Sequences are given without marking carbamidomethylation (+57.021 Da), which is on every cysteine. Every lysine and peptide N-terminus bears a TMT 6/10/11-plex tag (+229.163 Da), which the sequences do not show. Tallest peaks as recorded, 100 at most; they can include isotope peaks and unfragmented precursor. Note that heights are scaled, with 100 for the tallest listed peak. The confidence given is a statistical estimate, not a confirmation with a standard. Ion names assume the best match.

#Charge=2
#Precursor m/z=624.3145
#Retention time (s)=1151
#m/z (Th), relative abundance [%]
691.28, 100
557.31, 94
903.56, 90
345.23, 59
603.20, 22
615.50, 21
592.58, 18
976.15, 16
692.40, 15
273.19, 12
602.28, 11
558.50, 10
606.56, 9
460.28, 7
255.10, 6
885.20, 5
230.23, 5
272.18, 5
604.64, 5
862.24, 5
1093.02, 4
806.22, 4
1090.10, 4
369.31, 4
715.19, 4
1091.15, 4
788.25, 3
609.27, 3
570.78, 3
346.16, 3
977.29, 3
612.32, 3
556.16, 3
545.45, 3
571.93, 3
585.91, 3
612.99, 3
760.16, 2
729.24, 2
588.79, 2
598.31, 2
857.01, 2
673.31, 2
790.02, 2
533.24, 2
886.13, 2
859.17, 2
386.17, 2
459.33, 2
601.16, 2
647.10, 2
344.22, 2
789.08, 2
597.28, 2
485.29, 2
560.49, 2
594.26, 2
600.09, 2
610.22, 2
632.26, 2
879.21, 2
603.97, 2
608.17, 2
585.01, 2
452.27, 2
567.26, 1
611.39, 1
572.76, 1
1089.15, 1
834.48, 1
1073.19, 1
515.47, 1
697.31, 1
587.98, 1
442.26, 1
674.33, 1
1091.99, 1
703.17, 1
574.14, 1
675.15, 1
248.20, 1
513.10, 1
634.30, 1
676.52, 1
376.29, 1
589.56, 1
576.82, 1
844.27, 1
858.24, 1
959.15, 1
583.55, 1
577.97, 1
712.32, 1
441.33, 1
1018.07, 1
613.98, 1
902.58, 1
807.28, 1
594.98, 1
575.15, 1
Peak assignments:
255.10 y2-NH3
272.18 y2
345.23 b1
533.24 y4
557.31 b3
558.50 b3 13C
615.50 p-H2O²⁺
673.31 y6-H2O
691.28 y6
692.40 y6 13C
715.19 b5
788.25 y7-H2O
789.08 y7-H2O 13C
806.22 y7
807.28 y7 13C
862.24 b6
903.56 y8
976.15 b7
977.29 b7 13C
Candidates:
#1 DPN(deam)GTFNPR - 0.99
Mods: deamidation on N3
Elemental formula: C51[13C]4H83N14[15N]O18
Mass error: -0.0 ppm
Bond coverage: 6 of 8
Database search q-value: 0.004
Species: Homo sapiens

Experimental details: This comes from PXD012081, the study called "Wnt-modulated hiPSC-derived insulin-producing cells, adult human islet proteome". Sample: Homo sapiens. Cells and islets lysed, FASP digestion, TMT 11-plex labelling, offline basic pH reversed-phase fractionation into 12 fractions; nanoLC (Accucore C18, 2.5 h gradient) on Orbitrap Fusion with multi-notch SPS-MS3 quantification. Conditions of this sample: run type: fraction series; material: hiPSC-derived pancreatic endocrine cells and adult pancreatic islets (mixed in TMT pool); extract: basic pH reversed-phase peptide fraction. Protease: trypsin. Recorded with CID fragmentation (instrument: Orbitrap Fusion). Fragment tolerance: 0.5 m/z.